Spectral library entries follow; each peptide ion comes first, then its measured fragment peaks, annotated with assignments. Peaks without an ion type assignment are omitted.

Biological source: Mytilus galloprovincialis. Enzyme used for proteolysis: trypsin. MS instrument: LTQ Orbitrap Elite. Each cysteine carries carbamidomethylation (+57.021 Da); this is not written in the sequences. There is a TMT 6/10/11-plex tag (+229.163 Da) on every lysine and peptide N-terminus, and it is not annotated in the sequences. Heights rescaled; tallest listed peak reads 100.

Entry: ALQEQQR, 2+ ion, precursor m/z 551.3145
101.070	15 (immonium Q)
102.055	12 (immonium E)
112.087	14 (immonium R-NH3)
158.093	26 (y_1-NH3)
175.119	84 (y_1)
230.170	100 (cleaved tag)
273.213	41 (a_1)
286.151	24 (y_2-NH3)
301.207	87 (b_1)
303.178	13 (y_2)
371.193	8 (internal LQE)
386.168	8 (internal QEQ)
386.297	22 (a_2)
414.291	97 (b_2)
431.236	33 (y_3)
514.355	17 (a_3)
542.350	77 (b_3)
560.279	17 (y_4)
643.397	30 (a_4)
671.393	57 (b_4)
688.337	14 (y_5)
771.455	10 (a_5)
799.450	15 (b_5)
801.420	38 (y_6)
1101.620	66 (p)
Chance of being right: 99%

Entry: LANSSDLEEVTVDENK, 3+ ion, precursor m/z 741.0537
102.054	11 (immonium E)
173.127	12 (internal VT-CO)
183.112	5 (internal VT-H2O)
201.122	8 (internal VT)
215.102	3 (internal VD)
229.116	5 (internal DL)
230.169	32 (cleaved tag)
241.080	3 (internal EE-H2O)
243.132	5 (internal LE)
259.090	7 (internal EE)
343.251	6 (b_1)
376.274	15 (y_1)
414.289	7 (b_2)
490.316	12 (y_2)
528.331	17 (b_3)
601.345	4 (y_3-H2O)
615.362	6 (b_4)
619.359	11 (y_3)
702.391	3 (b_5)
734.386	30 (y_4)
816.419	3 (y_5-NH3)
817.420	100 (b_6)
833.451	11 (y_5)
930.505	22 (b_7)
934.498	16 (y_6)
1059.547	25 (b_8)
1188.587	17 (b_9)
Chance of being right: 99%

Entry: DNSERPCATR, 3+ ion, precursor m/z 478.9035
102.055	17 (immonium E)
112.087	17 (immonium R-NH3)
158.092	13 (y_1-NH3)
175.119	51 (y_1)
230.170	63 (cleaved tag)
259.141	9 (y_2-NH3)
302.648	9 (y_5^2+)
329.129	7 (internal PCA)
345.197	19 (b_1)
347.203	12 (y_3)
431.248	8 (a_2)
459.240	27 (b_2)
490.209	9 (y_4-NH3)
507.234	29 (y_4)
518.277	16 (a_3)
528.263	6 (b_3-H2O)
545.757	11 (y_9^2+)
546.271	25 (b_3)
587.261	9 (y_5-NH3)
604.287	100 (y_5)
647.318	12 (a_4)
675.317	14 (b_4)
743.364	15 (y_6-NH3)
814.387	10 (b_5-NH3)
872.398	6 (y_7-NH3)
959.433	6 (y_8-NH3)
Chance of being right: 99%

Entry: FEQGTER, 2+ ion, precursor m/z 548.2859
101.070	7 (immonium Q)
102.055	13 (immonium E)
112.087	7 (immonium R-NH3)
120.081	13 (immonium F)
158.092	19 (y_1-NH3)
175.119	92 (y_1)
230.170	100 (cleaved tag)
287.135	12 (y_2-NH3)
304.162	9 (y_2)
349.244	20 (a_1)
377.239	28 (b_1)
388.182	6 (y_3-NH3)
462.231	12 (y_4)
478.287	13 (a_2)
506.281	46 (b_2)
573.264	14 (y_5-NH3)
590.291	25 (y_5)
606.344	12 (a_3)
634.341	22 (b_3)
663.364	5 (a_4)
691.361	33 (b_4)
701.316	8 (y_6-H2O)
719.332	13 (y_6)
764.413	13 (a_5)
774.396	8 (b_5-H2O)
792.410	10 (b_5)
1095.564	39 (p)
Chance of being right: 99%

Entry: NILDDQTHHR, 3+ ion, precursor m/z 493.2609
101.070	7 (immonium Q)
110.071	59 (immonium H)
158.092	5 (y_1-NH3)
175.119	50 (y_1)
229.119	2 (internal LD)
230.170	41 (cleaved tag)
231.060	3 (internal DD)
247.130	4 (internal HH-CO)
275.124	7 (internal HH)
294.167	3 (y_2-H2O)
295.151	22 (y_2-NH3)
312.178	41 (y_2)
316.218	15 (a_1)
344.213	100 (b_1)
429.301	44 (a_2)
432.210	7 (y_3-NH3)
449.236	36 (y_3)
457.297	76 (b_2)
550.284	23 (y_4)
570.380	16 (b_3)
660.330	2 (y_5-H2O)
661.316	16 (y_5-NH3)
678.342	11 (y_5)
685.407	31 (b_4)
793.370	7 (y_6)
800.435	23 (b_5)
891.363	3 (y_7-NH3)
900.492	3 (a_6)
908.396	9 (y_7)
928.486	5 (b_6)
1021.472	3 (y_8)
Chance of being right: 99%

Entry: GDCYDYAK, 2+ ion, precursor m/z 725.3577
136.076	15 (immonium Y)
230.170	100 (cleaved tag)
259.197	5 (a_1)
287.192	9 (b_1)
376.276	30 (y_1)
402.218	40 (b_2)
447.313	20 (y_2)
534.254	20 (a_3)
562.248	19 (b_3)
610.376	29 (y_3)
840.339	94 (b_5)
888.467	5 (y_5)
975.407	14 (a_6)
1003.401	15 (b_6)
1048.494	8 (y_6)
1074.442	8 (b_7)
1449.708	18 (p)
Chance of being right: 99%